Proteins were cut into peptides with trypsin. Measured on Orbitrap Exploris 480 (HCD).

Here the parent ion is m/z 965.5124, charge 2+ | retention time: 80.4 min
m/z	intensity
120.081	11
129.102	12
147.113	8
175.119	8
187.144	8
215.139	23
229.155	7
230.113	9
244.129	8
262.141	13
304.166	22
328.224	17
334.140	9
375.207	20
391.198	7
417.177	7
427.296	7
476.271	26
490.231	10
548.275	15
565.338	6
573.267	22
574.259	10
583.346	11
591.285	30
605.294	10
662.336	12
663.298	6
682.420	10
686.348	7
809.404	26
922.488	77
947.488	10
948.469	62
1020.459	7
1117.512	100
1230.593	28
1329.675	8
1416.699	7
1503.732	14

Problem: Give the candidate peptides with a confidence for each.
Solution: TLIVSSVLPGAATDVEDSR, 0.98

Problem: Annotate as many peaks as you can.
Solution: 175.119 [y1], 187.144 [a2], 215.139 [b2], 244.129 [AAT internal], 328.224 [b3], 427.296 [b4], 583.346 [b6-H2O], 605.294 [y5], 682.420 [b7-H2O], 1020.459 [y10], 1117.512 [y11], 1230.593 [y12], 1329.675 [y13], 1416.699 [y14], 1503.732 [y15]